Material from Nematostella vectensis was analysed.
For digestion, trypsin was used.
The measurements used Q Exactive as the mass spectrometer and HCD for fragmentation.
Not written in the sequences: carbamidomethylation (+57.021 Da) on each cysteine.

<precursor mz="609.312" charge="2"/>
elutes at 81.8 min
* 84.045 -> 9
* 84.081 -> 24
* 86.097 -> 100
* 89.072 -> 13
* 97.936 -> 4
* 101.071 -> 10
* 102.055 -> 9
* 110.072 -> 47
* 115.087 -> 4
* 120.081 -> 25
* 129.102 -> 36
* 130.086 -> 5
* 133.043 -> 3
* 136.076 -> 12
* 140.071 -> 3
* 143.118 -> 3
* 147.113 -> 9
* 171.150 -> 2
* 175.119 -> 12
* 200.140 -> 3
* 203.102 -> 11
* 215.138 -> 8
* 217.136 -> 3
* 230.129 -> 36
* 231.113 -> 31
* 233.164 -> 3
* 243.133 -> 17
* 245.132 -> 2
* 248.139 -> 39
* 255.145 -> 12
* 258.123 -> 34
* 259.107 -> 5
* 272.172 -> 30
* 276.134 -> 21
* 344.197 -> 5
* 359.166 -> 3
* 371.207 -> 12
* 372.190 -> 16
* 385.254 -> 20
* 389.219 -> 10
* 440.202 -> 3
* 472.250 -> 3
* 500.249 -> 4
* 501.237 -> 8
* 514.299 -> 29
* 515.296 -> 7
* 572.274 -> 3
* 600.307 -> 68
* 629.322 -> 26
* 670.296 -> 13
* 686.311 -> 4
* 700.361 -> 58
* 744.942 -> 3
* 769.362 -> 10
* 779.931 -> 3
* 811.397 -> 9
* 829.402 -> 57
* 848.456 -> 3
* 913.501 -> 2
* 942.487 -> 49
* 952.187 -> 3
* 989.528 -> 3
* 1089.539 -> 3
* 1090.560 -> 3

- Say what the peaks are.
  [(175.119, "y1 +R"), (272.172, "y2 +P"), (385.254, "y3 +L"), (514.299, "y4 +E"), (629.322, "y5 +D"), (700.361, "y6 +A"), (829.402, "y7 +E"), (942.487, "y8 +L"), (276.134, "b2 +QF"), (389.219, "b3 +L"), (255.145, "y2-NH3"), (811.397, "y7-H2O"), (258.123, "b2-H2O"), (259.107, "b2-NH3"), (371.207, "b3-H2O"), (372.190, "b3-NH3"), (500.249, "b4-H2O"), (501.237, "b4-NH3"), (572.274, "b5-NH3"), (686.311, "b6-H2O"), (101.071, "a1"), (248.139, "a2"), (600.307, "p-H2O++"), (215.138, "internal-LE-CO"), (243.133, "internal-LE"), (84.045, "imm. E-H2O"), (86.097, "imm. L/I"), (102.055, "imm. E"), (120.081, "imm. F")]

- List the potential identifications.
  QFLEADELPR (firm, 99%)

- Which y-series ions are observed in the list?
  y1, y2, y3, y4, y5, y6, y7 and y8.

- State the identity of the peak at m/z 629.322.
  The annotation at m/z 629.322 is y5, which stands for the last 5 residues (DELPR), charge 1+.

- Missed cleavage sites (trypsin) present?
  No missed cleavages.

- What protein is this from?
  Sorting nexin-2 (NEMVEDRAFT_v1g134716, A7SW17), residues 132 to 141.